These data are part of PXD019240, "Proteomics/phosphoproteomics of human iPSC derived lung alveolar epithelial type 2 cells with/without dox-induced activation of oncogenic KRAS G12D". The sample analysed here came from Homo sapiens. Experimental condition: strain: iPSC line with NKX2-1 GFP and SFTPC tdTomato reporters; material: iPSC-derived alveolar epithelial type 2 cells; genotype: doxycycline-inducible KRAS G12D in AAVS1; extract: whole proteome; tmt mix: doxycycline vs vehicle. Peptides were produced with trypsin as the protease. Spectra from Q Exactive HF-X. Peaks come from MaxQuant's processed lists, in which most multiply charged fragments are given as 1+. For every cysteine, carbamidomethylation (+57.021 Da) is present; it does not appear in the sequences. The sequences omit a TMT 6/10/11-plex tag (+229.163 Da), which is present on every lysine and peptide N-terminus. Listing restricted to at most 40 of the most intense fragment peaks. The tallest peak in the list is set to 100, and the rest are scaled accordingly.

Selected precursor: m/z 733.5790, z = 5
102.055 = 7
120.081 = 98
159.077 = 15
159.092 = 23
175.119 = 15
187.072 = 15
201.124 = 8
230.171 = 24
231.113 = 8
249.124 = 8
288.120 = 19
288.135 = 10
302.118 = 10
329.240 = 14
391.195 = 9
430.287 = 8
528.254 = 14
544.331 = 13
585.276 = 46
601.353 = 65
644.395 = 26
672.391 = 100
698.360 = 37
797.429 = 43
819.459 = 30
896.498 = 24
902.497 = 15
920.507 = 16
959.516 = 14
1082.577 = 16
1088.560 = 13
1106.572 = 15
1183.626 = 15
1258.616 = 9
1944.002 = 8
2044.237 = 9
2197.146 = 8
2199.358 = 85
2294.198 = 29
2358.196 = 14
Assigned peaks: y1 at 175.119; y3 at 391.195; y4 at 528.254; y5 at 585.276; y6 at 698.360; y7 at 797.429; y8 at 896.498; y9 at 1082.577; y10 at 1183.626; y15 at 1944.002; y19 at 2358.196; b1 at 329.240; b2 at 430.287; b3 at 544.331; b4 at 601.353; b5 at 672.391; b6 at 819.459; b7 at 920.507; b9 at 1106.572; y18-CH4SO at 2197.146; y19-CH4SO at 2294.198; b7-H2O at 902.497; b8-H2O at 959.516; b9-H2O at 1088.560; a5 at 644.395; int. TG at 159.077; int. GE at 187.072; int. IS at 201.124; int. FT-H2O at 231.113; int. FT at 249.124; int. TGE at 288.120; int. TW at 288.135; int. PGM(+15.99) at 302.118; imm. E at 102.055; imm. F at 120.081; imm. W at 159.092; intact tag at 230.171
Likeliest peptide: VTNGAFTGEISPGM(+15.99)IKDCGATWVVLGHSER - 95%
Modified residues: oxidation on M14
Elemental formula: C154[13C]8H257N41[15N]2O49S2
Explained intensity: 89%
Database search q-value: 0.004
From protein: Triosephosphate isomerase (TPI1, P60174)
Protein's organism: Homo sapiens
Measured neutral mass: 3662.859 Da